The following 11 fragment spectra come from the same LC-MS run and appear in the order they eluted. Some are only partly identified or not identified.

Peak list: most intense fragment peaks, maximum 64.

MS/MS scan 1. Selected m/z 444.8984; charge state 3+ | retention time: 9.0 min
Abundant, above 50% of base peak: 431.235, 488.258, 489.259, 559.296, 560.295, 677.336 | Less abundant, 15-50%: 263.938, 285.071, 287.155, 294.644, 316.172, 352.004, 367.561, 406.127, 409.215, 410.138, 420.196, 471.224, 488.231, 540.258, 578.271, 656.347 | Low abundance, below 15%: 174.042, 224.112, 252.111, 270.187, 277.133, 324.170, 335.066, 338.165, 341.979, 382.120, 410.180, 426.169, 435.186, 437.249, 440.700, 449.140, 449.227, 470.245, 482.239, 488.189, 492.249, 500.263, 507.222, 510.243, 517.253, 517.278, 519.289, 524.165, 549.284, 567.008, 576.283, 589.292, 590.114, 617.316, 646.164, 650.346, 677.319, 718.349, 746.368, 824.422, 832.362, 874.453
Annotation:
431.24 y5
488.26 y6 +G
559.30 y7 +A
656.35 y8 +P
617.32 y14^2
677.34 b7
471.22 y6-NH3
294.64 b6-H2O^2
410.18 internal TGH(+57.02)G
420.20 internal H(+57.02)GPA
Possible sequences:
* VTGH(+57.02)GPAPAGGGAAR (confidence 35%)

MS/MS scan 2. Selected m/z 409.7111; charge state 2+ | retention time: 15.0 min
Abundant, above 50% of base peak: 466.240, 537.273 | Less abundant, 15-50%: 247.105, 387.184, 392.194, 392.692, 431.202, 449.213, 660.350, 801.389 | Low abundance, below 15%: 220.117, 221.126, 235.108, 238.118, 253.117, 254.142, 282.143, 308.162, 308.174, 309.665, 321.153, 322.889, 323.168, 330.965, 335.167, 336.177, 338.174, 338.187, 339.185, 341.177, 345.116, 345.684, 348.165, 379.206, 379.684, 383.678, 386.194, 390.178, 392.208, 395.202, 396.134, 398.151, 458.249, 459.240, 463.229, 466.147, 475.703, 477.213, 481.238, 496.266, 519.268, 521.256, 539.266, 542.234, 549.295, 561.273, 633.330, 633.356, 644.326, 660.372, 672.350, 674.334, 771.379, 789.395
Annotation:
338.19 y2 +YR
466.24 y3 +Q
537.27 y4 +A
282.14 b3 +GE(-18.01)L
481.24 b5 +AQ
321.15 y2-NH3
449.21 y3-NH3
519.27 y4-H2O
633.33 y5-NH3
335.17 b4-H2O
463.23 b5-H2O
Possible sequences:
* GE(-18.01)LAQYR (confidence 75%)

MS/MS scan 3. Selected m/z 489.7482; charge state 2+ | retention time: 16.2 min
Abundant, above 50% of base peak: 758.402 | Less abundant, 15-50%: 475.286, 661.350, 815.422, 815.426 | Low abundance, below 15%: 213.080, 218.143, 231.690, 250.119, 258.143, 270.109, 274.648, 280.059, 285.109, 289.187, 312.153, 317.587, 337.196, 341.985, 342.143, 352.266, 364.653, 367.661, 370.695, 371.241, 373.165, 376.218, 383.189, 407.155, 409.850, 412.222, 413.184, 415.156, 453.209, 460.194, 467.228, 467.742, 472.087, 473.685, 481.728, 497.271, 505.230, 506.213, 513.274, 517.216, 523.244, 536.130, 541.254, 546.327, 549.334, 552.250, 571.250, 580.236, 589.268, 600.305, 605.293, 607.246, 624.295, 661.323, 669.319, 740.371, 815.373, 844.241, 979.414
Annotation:
289.19 y3 +AAK
376.22 y4 +S
475.29 y5 +V
546.33 y6 +A
661.35 y7 +D
758.40 y8 +P
815.43 y9 +G
415.16 b4-H2O
258.14 internal AVS
270.11 internal GPD
383.19 internal PDAV
Possible sequences:
* YGPDAVSAAK (confidence 99%)
Precursor mass error: +0.0 ppm | Specificity: one end was not made by the enzyme | Residues whose order the peaks leave open: A8-K10

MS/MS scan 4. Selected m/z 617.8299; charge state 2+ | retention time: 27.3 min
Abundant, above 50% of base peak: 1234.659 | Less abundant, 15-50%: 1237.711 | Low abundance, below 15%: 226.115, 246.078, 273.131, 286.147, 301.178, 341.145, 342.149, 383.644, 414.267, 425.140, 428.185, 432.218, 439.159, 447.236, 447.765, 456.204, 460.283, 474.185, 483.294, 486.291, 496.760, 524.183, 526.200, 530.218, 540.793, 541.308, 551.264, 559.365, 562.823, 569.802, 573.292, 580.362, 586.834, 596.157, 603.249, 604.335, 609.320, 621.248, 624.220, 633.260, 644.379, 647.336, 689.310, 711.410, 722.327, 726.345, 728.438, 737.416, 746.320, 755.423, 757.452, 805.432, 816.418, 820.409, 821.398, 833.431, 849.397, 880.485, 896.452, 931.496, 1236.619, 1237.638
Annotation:
414.27 y4
644.38 y6 +MV
757.45 y7 +I
447.77 y8^2 +H
540.79 y10^2 +AD
226.12 b3 +PGA
341.15 b4 +D
722.33 b7 +HIM
821.40 b8 +V
496.76 y9-NH3^2
609.32 parent-NH3^2
1234.66 parent
Possible sequences:
* PGADHIMVIGPK (confidence 75%)

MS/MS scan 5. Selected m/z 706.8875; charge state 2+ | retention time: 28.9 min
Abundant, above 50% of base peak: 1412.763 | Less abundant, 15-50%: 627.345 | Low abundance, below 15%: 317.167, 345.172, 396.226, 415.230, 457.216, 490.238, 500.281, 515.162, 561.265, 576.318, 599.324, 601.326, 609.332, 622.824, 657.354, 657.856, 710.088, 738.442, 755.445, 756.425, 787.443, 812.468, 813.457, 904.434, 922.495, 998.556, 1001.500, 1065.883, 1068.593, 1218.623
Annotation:
345.17 y4
627.35 y7 +PGK
755.45 y8 +K
812.47 y9 +G
998.56 y10 +W
657.35 y13^2 +PFA
415.23 b4
1068.59 b10
609.33 y7-H2O
922.50 b9-H2O
1412.76 parent
657.86 y13^2 M+1
Possible sequences:
* VPFAWGKPGKPASA (confidence 90%)
Precursor mass error: -0.5 ppm | Specificity: one end was not made by the enzyme | Residues whose order the peaks leave open: P2-A4, P8-K10, P11-A14

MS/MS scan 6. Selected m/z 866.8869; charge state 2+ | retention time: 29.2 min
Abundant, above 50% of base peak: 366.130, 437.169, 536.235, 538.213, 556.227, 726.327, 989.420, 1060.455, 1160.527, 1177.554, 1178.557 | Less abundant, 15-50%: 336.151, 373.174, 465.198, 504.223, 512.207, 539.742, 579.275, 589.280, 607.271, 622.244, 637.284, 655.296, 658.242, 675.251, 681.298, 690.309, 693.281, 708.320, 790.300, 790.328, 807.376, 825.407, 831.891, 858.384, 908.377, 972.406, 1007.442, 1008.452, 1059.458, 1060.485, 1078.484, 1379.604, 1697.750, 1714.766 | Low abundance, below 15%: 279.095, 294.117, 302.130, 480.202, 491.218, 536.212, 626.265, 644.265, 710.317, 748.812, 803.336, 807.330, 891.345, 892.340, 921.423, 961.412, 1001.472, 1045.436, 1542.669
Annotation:
556.23 y5
655.30 y6 +V
726.33 y7 +A
825.41 y8 +V
622.24 b5
693.28 b6 +A
807.33 b7 +N
908.38 b8 +T
1007.44 b9 +V
1078.48 b10 +A
1177.55 b11 +V
1379.60 b13 +SD
1542.67 b14 +Y
336.15 y3-H2O
538.21 y5-H2O
637.28 y6-H2O
708.32 y7-H2O
807.38 y8-H2O
790.30 b7-NH3
891.35 b8-NH3
989.42 b9-H2O
1060.46 b10-H2O
1160.53 b11-NH3
858.38 parent-NH3^2
366.13 internal SDY
373.17 internal AVSD
437.17 internal SDYA
465.20 internal VSDY
Possible sequences:
* TYNNEANTVAVSDYAT (confidence 99%)
Precursor mass error: +0.3 ppm | Specificity: one end was not made by the enzyme | Residues whose order the peaks leave open: T1-E5, S12-D13, A15-T16

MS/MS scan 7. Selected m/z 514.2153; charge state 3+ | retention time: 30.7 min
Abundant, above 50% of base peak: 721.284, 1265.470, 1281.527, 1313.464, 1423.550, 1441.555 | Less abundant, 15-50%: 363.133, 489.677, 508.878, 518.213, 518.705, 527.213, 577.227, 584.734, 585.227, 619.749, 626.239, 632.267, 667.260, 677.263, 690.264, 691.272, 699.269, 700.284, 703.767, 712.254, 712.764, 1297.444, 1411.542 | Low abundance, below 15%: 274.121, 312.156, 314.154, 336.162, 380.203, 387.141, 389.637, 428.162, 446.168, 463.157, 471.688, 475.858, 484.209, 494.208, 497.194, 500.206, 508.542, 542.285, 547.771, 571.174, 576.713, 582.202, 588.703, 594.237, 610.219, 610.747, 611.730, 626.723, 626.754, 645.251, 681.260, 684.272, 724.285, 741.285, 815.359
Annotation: no assignments
Possible sequences: no confident match

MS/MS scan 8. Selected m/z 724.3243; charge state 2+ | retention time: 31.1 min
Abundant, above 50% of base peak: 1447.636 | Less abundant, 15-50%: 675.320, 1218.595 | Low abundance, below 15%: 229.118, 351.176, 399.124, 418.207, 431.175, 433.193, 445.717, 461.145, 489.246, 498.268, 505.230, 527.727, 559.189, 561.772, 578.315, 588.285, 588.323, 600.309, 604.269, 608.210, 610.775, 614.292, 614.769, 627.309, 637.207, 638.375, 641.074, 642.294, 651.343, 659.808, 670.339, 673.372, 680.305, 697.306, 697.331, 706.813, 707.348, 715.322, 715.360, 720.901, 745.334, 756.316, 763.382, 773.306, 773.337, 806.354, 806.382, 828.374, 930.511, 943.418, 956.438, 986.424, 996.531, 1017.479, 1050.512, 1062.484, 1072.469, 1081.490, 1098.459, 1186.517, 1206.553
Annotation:
418.21 y4
489.25 y5 +A
675.32 y6 +W
806.35 y7 +M
943.42 y8 +H
1072.47 y9 +E
659.81 y11^2 +VF
229.12 b2 +EV
505.23 b4 +FE
642.29 b5 +H
773.34 b6 +M
527.73 y9-H2O^2
614.29 a5
745.33 a6
715.32 parent-H2O^2
Possible sequences:
* EVFEHMWAGEGR (confidence 99%)
Precursor mass error: -0.7 ppm | Residues whose order the peaks leave open: G9-R12

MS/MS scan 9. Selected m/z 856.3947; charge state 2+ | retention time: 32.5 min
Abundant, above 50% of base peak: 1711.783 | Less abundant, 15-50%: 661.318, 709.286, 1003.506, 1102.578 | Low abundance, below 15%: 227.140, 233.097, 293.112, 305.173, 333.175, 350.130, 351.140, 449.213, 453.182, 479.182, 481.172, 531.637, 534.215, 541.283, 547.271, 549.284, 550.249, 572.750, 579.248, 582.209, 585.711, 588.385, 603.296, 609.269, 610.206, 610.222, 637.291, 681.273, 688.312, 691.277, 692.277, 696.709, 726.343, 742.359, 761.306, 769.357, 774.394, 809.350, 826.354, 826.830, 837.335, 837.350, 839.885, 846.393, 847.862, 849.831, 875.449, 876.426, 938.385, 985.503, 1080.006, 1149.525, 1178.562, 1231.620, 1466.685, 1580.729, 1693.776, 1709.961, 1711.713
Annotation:
333.18 y3 +ADK
547.27 y5 +DV
661.32 y6 +N
774.39 y7 +L
875.45 y8 +T
1003.51 y9 +Q
1102.58 y10 +V
1231.62 y11 +E
726.34 y13^2 +GY
1580.73 y14 +E
481.17 b4
610.22 b5 +E
709.29 b6 +V
837.35 b7 +Q
938.39 b8 +T
985.50 y9-H2O
691.28 b6-H2O
233.10 a2
453.18 a4
809.35 a7
1711.78 parent
Possible sequences:
* MEGYEVQTLNDVADK (confidence 99%)
Precursor mass error: -1.3 ppm | Specificity: one end was not made by the enzyme | Residues whose order the peaks leave open: G3-Y4, D11-V12, A13-K15

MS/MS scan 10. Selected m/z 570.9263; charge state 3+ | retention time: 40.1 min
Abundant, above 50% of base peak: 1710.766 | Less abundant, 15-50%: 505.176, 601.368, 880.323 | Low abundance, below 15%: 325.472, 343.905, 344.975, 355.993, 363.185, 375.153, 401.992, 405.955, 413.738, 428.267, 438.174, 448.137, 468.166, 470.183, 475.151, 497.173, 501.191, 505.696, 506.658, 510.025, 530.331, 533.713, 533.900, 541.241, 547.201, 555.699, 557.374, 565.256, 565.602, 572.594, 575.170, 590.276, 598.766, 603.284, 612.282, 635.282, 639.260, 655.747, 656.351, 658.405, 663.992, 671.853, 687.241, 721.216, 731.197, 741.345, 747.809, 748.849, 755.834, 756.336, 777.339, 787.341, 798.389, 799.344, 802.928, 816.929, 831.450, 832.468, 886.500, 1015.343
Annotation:
530.33 y4
601.37 y5 +A
831.45 y7 +ET
541.24 y9^2 +PD(+37.95)
598.77 y10^2 +D
755.83 y13^2 +GWA
799.34 y14^2 +S
880.32 b8
612.28 b6-H2O
565.26 parent-NH3^3
1710.77 parent
756.34 y13^2 M+1
Possible sequences:
* ISGWADPDETAEIIR plus a calcium ion in place of two protons (+37.947 Da), site not determined (confidence 90%)

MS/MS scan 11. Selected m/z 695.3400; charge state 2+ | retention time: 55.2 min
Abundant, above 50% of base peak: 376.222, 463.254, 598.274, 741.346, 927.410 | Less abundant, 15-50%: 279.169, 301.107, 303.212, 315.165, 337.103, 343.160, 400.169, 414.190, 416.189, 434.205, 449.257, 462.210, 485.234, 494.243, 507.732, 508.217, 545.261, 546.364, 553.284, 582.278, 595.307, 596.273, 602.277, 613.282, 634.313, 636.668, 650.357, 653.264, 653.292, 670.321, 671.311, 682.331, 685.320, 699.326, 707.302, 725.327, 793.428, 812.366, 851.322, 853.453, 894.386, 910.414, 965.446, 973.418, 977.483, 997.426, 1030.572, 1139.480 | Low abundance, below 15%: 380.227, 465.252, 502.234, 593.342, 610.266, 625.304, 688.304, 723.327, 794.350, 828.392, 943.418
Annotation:
279.17 y2 +LF
376.22 y3 +P
463.25 y4 +S
414.19 b4
670.32 b7 +GQA
741.35 b8 +A
653.29 b7-NH3
910.41 b9-NH3
997.43 b10-NH3
343.16 internal NDL
416.19 internal AAWS
Possible sequences:
* ANDLGQAAWSPLF (confidence 99%)
Precursor mass error: -5.0 ppm | Specificity: one end was not made by the enzyme | Residues whose order the peaks leave open: A1-L4, G5-A7, L12-F13

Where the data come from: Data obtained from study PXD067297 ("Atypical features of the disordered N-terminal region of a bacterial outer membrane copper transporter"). Source organism: Caulobacter vibrioides NA1000. Sample conditions: strain: NA1000; medium: PYE. The sample was digested using trypsin. MS used: timsTOF Pro.